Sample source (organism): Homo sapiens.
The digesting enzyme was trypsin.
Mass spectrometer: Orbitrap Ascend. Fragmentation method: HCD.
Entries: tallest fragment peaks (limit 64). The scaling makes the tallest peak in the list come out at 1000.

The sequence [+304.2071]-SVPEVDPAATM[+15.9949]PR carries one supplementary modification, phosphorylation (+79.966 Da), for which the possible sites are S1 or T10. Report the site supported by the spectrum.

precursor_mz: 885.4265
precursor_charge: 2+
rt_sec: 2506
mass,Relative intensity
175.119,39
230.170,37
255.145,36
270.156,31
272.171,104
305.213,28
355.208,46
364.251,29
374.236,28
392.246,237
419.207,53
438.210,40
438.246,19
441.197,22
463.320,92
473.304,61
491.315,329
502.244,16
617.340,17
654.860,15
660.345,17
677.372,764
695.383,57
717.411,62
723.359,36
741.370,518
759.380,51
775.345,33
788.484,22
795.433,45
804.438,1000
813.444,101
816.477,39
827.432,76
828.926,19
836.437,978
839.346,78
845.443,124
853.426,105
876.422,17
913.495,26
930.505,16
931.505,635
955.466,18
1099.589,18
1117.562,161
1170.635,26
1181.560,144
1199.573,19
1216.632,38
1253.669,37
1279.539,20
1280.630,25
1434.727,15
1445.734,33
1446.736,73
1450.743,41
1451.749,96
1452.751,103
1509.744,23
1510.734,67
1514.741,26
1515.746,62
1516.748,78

Take b1 at 392.246, b2 at 491.315 and b6 at 931.505: this evidence fits T10 and not S1. The modification sits at T10, so the peptide is [+304.2071]-SVPEVDPAAT[+79.9663]M[+15.9949]PR.

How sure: very high, 99%
Annotated peaks:
p-H3PO4++ 836.437
b6 931.505
y7-H3PO4 741.370
b2 491.315
b1 392.246
y11-H3PO4 1181.560
p-CH4SO++ 853.426
y2 272.171
a2 463.320
y7 839.346
b4 717.411
b2-H2O 473.304
y3 419.207
y3-CH4SO 355.208
b5 816.477
y1 175.119
b10-H3PO4 1253.669
y2-NH3 255.145
y7-CH4SO 775.345
a1 364.251
whole tag 305.213
b6-H2O 913.495
b9 1170.635
y12-H3PO4 1280.630
internal PEVD 441.197
a5 788.484
y11 1279.539
b8 1099.589
y9-H3PO4 955.466
p-H2O++ 876.422
y4-H3PO4 502.244